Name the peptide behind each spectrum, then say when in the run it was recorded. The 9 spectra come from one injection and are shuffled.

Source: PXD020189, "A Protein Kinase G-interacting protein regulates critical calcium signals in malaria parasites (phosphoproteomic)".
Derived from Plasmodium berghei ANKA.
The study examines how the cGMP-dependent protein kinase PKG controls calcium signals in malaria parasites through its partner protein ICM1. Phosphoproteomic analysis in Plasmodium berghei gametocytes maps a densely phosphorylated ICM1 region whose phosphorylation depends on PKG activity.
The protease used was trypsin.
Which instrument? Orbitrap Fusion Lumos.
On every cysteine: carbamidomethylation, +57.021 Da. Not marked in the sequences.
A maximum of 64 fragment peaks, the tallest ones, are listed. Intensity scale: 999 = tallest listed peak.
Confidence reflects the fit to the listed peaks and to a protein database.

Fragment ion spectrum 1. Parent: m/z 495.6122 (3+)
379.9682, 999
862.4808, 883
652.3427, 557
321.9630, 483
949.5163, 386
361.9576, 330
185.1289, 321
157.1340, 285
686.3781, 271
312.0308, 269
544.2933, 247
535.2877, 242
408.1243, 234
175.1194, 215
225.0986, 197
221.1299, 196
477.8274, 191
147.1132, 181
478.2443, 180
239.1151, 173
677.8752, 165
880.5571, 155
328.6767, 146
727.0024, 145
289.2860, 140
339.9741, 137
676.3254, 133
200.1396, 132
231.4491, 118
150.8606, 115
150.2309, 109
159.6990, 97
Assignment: IAITHSPISNLYR
Confidence in the match: 99%
Annotation:
- 175.1194: y(1)
- 652.3427: y(5)
- 862.4808: y(7)
- 949.5163: y(8)
- 686.3781: y(12)^2
- 185.1289: b(2)
- 157.1340: a(2)
Elution time: 51.9 minutes

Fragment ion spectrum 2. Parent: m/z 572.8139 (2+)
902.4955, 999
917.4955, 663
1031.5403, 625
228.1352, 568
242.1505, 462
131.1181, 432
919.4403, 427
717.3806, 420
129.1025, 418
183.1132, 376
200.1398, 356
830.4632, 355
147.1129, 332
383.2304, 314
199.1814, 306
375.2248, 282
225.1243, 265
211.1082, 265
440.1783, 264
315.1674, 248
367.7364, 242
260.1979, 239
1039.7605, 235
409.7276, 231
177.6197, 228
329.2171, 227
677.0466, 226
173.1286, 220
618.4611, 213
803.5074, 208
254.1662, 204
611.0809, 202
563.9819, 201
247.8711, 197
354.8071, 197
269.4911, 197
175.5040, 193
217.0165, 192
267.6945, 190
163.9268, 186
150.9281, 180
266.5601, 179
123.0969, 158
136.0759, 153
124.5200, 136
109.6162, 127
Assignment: INSLENVDIK
Confidence in the match: 99%
Annotation:
- 147.1129: y(1)
- 260.1979: y(2)
- 375.2248: y(3)
- 717.3806: y(6)
- 830.4632: y(7)
- 917.4955: y(8)
- 1031.5403: y(9)
- 228.1352: b(2)
- 315.1674: b(3)
- 129.1025: y(1)-18
- 211.1082: b(2)-17
- 200.1398: a(2)
Elution time: 47.2 minutes

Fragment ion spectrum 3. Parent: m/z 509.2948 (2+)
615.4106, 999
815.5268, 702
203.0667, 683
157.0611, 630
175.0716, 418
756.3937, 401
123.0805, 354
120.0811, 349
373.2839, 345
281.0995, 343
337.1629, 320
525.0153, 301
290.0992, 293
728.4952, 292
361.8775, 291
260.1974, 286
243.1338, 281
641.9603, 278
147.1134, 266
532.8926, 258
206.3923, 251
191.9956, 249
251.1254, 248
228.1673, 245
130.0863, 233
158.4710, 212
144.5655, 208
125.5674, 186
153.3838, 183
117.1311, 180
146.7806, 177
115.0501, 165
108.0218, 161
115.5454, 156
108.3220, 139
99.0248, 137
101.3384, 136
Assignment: SDSILEILK
Confidence in the match: 99%
Annotation:
- 147.1134: y(1)
- 260.1974: y(2)
- 373.2839: y(3)
- 615.4106: y(5)
- 728.4952: y(6)
- 815.5268: y(7)
- 203.0667: b(2)
- 290.0992: b(3)
- 130.0863: y(1)-17
- 175.0716: a(2)
Elution time: 67.6 minutes

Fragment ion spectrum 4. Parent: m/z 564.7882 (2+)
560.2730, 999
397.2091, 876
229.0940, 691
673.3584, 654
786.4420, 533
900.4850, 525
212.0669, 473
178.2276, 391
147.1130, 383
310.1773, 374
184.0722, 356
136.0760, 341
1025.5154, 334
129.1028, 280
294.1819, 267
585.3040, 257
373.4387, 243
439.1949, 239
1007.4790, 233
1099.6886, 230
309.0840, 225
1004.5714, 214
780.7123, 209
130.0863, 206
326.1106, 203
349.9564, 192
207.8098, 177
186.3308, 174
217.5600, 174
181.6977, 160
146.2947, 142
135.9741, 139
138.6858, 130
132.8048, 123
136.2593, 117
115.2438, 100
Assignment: NNNLLYSYK
Confidence in the match: 99%
Annotation:
- 147.1130: y(1)
- 310.1773: y(2)
- 397.2091: y(3)
- 560.2730: y(4)
- 673.3584: y(5)
- 786.4420: y(6)
- 900.4850: y(7)
- 229.0940: b(2)
- 129.1028: y(1)-18
- 130.0863: y(1)-17
- 212.0669: b(2)-17
- 326.1106: b(3)-17
- 439.1949: b(4)-17
- 136.0760: immonium Y
Elution time: 46.3 minutes

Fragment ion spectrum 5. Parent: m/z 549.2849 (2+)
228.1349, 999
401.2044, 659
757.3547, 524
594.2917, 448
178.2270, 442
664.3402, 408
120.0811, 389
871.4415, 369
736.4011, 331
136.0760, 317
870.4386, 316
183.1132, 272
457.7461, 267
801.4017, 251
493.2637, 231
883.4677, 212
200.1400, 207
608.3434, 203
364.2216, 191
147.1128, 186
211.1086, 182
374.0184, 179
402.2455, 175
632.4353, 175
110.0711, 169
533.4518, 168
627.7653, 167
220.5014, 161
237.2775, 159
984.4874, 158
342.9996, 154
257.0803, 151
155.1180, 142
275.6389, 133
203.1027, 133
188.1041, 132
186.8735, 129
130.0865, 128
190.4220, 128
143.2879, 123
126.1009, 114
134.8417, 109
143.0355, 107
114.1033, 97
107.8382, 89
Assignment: LNIYGNEFK
Confidence in the match: 99%
Annotation:
- 147.1128: y(1)
- 594.2917: y(5)
- 757.3547: y(6)
- 870.4386: y(7)
- 984.4874: y(8)
- 228.1349: b(2)
- 130.0865: y(1)-17
- 211.1086: b(2)-17
- 200.1400: a(2)
- 120.0811: immonium F
- 136.0760: immonium Y
Elution time: 51.5 minutes

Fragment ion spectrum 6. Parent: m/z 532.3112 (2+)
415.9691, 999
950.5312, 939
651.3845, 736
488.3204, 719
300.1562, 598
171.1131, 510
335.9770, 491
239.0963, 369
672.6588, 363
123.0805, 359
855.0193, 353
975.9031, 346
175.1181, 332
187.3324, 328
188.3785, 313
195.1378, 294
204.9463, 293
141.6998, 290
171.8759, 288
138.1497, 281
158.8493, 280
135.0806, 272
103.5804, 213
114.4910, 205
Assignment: IGELYSLIR
Confidence in the match: 99%
Annotation:
- 175.1181: y(1)
- 488.3204: y(4)
- 651.3845: y(5)
- 950.5312: y(8)
- 171.1131: b(2)
- 300.1562: b(3)
Elution time: 63.6 minutes

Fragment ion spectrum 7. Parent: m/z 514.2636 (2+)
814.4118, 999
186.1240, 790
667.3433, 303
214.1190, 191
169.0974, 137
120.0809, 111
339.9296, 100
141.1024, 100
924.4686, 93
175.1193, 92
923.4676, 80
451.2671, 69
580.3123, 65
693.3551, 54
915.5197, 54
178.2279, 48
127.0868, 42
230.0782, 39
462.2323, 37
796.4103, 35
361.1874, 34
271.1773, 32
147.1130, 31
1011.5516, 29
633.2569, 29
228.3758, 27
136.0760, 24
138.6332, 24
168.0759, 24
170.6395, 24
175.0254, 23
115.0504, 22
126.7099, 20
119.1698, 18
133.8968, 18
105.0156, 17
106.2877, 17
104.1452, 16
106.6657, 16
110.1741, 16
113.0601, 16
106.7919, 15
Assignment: NVFSEYIR
Confidence in the match: 99%
Annotation:
- 175.1193: y(1)
- 451.2671: y(3)
- 580.3123: y(4)
- 667.3433: y(5)
- 814.4118: y(6)
- 214.1190: b(2)
- 361.1874: b(3)
- 271.1773: y(2)-17
- 186.1240: a(2)
- 120.0809: immonium F
- 136.0760: immonium Y
Elution time: 56.5 minutes

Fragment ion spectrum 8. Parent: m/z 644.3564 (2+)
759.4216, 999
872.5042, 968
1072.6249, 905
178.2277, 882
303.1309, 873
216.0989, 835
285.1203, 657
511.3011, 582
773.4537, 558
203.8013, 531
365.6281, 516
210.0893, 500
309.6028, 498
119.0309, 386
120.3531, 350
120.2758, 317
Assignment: TNSILTFHNLK
Confidence in the match: 99%
Annotation:
- 511.3011: y(4)
- 759.4216: y(6)
- 872.5042: y(7)
- 1072.6249: y(9)
- 216.0989: b(2)
- 303.1309: b(3)
- 285.1203: b(3)-18
Elution time: 50.0 minutes

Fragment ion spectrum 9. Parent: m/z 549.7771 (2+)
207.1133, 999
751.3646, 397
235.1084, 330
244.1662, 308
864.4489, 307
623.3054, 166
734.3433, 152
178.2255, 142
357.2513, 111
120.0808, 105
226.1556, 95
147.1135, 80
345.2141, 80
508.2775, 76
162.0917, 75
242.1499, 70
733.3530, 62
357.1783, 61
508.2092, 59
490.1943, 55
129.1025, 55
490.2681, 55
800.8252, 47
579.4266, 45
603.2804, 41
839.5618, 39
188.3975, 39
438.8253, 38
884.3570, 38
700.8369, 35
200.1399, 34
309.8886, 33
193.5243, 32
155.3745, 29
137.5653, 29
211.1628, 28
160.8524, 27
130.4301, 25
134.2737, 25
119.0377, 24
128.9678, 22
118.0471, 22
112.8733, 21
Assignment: SFIQDYTPK
Confidence in the match: 99%
Annotation:
- 147.1135: y(1)
- 244.1662: y(2)
- 345.2141: y(3)
- 508.2775: y(4)
- 623.3054: y(5)
- 751.3646: y(6)
- 864.4489: y(7)
- 235.1084: b(2)
- 129.1025: y(1)-18
- 226.1556: y(2)-18
- 490.2681: y(4)-18
- 733.3530: y(6)-18
- 734.3433: y(6)-17
- 207.1133: a(2)
- 242.1499: IQ internal
- 357.1783: IQD internal
- 508.2092: QDYT internal
- 120.0808: immonium F
Elution time: 49.8 minutes